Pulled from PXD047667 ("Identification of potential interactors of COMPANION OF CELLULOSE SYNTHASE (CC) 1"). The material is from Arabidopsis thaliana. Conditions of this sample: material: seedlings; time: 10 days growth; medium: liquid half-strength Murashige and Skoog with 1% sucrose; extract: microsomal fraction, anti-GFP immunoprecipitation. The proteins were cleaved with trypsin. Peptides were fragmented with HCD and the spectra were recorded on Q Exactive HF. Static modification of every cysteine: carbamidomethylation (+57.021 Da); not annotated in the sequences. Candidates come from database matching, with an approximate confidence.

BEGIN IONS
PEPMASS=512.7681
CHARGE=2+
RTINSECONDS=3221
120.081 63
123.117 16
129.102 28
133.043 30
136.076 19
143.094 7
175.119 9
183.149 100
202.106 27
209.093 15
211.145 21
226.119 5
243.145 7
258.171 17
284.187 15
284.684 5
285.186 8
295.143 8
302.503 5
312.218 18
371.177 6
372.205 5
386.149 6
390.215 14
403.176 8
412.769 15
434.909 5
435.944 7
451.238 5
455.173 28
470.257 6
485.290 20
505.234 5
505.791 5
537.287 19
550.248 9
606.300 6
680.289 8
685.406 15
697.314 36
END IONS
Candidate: NKFFCPIV (0.95)
Chemical formula: C49H73N11O11S; Theoretical neutral mass: 1023.5212 Da; Mass error: +0.5 ppm; Explained intensity: 34%; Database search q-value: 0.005; Peptide ends: one end was not made by the enzyme; Order taken from the database: N1-K2, P6-V8
Interpreted peaks:
120.081,imm(F)
697.314,b5
133.043,imm(C(cam))
455.173,int FFC
537.287,b4
390.215,b3
680.289,b5-NH3
243.145,b2
371.177,int CPI
372.205,b3-H2O
226.119,b2-NH3